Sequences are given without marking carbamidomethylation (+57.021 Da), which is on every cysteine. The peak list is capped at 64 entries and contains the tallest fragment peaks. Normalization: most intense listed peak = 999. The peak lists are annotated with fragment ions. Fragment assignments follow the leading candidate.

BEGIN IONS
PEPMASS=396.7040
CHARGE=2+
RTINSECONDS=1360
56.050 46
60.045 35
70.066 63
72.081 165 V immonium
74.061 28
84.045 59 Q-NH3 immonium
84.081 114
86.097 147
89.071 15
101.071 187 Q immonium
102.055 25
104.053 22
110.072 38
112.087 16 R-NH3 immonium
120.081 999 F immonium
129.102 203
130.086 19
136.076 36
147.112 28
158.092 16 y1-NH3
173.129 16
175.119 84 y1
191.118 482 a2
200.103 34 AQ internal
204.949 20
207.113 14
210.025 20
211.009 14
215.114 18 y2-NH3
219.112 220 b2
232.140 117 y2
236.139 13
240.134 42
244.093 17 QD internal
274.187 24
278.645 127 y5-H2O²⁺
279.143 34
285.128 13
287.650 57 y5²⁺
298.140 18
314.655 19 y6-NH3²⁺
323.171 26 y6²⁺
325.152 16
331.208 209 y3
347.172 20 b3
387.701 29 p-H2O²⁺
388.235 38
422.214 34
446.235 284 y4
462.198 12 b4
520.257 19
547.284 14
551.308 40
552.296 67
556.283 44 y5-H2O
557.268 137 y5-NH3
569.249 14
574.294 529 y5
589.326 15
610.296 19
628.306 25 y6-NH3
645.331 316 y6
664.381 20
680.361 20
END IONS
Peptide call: FAQDVGR - almost certain
Chemical formula: C34H53N11O11
Source protein: Transcription intermediary factor 1-beta (TRIM28, Q13263)
Location: 761-767
Organism: Homo sapiens
Measured neutral mass: 791.393 Da
Peptide ends: one end was not made by the enzyme

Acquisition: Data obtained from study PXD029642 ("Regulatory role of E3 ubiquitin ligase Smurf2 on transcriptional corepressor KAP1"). The origin of the sample is Homo sapiens. Experimental condition: strain: HEK293T; material: cells; genotype: FLAG-KAP1 overexpression. Proteolytic enzyme: trypsin. The peptide ions were fragmented by HCD; the mass spectrometer was Q Exactive.